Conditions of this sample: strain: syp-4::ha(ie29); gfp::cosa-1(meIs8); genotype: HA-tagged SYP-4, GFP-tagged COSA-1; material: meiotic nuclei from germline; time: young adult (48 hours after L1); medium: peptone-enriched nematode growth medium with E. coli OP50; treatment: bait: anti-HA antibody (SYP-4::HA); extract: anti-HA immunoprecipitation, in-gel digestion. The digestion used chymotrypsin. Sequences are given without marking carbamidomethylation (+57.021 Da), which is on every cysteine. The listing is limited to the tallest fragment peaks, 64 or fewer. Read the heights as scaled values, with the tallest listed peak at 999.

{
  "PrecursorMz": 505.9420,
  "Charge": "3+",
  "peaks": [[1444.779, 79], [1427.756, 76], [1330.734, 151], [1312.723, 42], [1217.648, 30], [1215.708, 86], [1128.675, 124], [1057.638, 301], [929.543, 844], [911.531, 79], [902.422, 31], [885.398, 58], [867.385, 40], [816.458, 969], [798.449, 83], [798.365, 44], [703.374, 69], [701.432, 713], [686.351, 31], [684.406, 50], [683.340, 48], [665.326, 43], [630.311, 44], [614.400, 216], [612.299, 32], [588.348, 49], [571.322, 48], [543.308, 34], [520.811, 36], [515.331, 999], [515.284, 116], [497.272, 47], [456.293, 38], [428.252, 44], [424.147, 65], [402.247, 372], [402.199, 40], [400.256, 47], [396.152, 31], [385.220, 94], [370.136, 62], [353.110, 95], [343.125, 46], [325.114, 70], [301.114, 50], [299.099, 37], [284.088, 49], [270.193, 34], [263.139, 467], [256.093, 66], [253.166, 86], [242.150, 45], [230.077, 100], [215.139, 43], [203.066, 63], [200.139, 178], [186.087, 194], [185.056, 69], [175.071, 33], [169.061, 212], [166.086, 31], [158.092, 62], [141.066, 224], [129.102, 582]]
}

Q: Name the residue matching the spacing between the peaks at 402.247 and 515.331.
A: The interval measures 113.084 and matches leucine or isoleucine (L/I), residue mass 113.084.

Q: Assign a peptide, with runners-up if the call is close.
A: {"ANDSAKIDSVIRNL": "99%"}

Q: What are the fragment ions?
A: 158.092 a2; 169.061 b2-NH3; 175.071 int DS-CO; 185.056 int DS-H2O; 186.087 b2; 200.139 int AK; 203.066 int DS; 230.077 int ND; 270.193 int IR; 284.088 b3-NH3; 301.114 b3; 370.136 b4-H2O; 385.220 y3-NH3; 400.256 int SAKI; 402.199 int DSAK; 402.247 y3; 428.252 int AKID; 456.293 int SVIR; 515.331 y4; 520.811 y9-NH3^2; 614.400 y5; 683.340 b7-NH3; 684.406 y6-NH3; 701.432 y6; 798.365 b8-NH3; 798.449 y7-H2O; 816.458 y7; 885.398 b9-NH3; 902.422 b9; 911.531 y8-H2O; 929.543 y8; 1057.638 y9; 1128.675 y10; 1215.708 y11; 1312.723 y12-H2O; 1330.734 y12; 1427.756 y13-NH3; 1444.779 y13

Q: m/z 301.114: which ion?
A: Assignment for m/z 301.114: b3, i.e. the first 3 residues (AND), charge 1+.

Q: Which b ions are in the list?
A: b2, b3 and b9.

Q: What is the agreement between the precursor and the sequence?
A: The calculated m/z equals 505.9424; accordingly, the error equals -0.7 ppm.

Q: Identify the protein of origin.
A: Small-subunit processome Utp12 domain-containing protein (CELE_T10B5.3, O76407), residues 93 to 106.